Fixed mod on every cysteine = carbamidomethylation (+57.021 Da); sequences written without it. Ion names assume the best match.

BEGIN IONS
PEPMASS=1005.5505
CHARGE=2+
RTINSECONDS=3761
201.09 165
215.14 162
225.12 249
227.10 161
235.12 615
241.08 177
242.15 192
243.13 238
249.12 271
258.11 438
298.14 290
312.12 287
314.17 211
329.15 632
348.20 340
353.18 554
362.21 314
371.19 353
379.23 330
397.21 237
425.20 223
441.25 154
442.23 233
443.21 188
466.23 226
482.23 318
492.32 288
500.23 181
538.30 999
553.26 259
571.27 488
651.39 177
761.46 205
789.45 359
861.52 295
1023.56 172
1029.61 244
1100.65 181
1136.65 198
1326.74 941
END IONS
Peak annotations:
201.09	EA internal
215.14	a2
225.12	b2-H2O
227.10	PE internal
235.12	PH internal
242.15	LQ internal
243.13	b2
258.11	QE internal
298.14	PEA internal
314.17	EAL internal
329.15	QEA internal
348.20	LPH internal
353.18	b3-H2O
371.19	b3
379.23	PAPL internal
441.25	y4
442.23	LQEA internal
466.23	PEAPA internal
482.23	b4-H2O
492.32	PAPLL internal
500.23	b4
538.30	y5
553.26	b5-H2O
571.27	b5
651.39	y6
861.52	y8
1029.61	y10
1100.65	y11
1326.74	y13
Candidate: ELQEALPEAPAPLLPHITA, 99%
Mods: none | Chemical formula: C92H148N22O28 | Monoisotopic mass: 2009.0833 Da | Matched intensity: 79% | Protein: Bcl-2-like protein 13 (BCL2L13, Q9BXK5) | Protein positions: 333-351 | Taxon: Homo sapiens | Observed mass: 2009.086 Da | Order not shown by the fragments: E1-L2, P7-E8, P10-A11, P12-L13, H16-A19

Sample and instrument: The biological material was derived from Homo sapiens. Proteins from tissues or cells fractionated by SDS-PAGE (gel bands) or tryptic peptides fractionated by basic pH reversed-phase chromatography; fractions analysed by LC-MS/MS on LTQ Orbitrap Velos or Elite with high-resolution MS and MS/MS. Sample conditions: clinical group: histologically normal; time: adult; material: monocytes; extract: basic reversed-phase peptide fractionation; method: basic reversed-phase fractionation, LTQ Orbitrap Elite; fraction: 27. Acquired with HCD fragmentation.